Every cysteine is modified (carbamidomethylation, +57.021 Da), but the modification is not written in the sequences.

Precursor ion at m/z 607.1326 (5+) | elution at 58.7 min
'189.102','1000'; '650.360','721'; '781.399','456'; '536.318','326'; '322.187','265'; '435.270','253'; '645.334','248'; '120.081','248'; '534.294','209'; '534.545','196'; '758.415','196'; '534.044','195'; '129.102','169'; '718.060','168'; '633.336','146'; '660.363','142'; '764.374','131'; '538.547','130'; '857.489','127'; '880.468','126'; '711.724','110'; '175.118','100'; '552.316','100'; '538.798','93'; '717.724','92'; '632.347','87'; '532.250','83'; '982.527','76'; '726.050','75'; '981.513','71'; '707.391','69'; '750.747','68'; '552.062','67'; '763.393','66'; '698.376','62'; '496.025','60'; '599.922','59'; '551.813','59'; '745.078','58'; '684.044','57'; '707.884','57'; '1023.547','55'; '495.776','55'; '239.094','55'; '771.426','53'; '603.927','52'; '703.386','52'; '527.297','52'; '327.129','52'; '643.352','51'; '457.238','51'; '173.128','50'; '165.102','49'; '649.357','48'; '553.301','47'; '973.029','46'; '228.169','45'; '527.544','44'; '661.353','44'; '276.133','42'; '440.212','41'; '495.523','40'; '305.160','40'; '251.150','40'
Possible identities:
1. [Acetyl]-FQASGLIVKEWNSVKLHATVMNTLFR (prob. 90%)
PTMs: acetylation on the N-terminus | Monoisotopic mass: 3030.6113 Da | Mass error: +5.0 ppm | Cleavages seen: 9 of 25 | Order taken from the database: F1-I7, V8-A18
Peak annotations:
* 175.118 = y1
* 322.187 = y2
* 435.270 = y3
* 536.318 = y4
* 650.360 = y5
* 781.399 = y6
* 880.468 = y7
* 981.513 = y8
* 758.415 = y19+++
* 718.060 = b19+++
* 305.160 = y2-NH3
* 632.347 = y5-H2O
* 633.336 = y5-NH3
* 763.393 = y6-H2O
* 764.374 = y6-NH3
* 707.391 = y12-NH3++
* 228.169 = int VK
* 251.150 = int LH
* 120.081 = immonium F

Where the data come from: Species sampled: Homo sapiens. Enzyme used for proteolysis: trypsin. For these spectra the fragmentation method was HCD.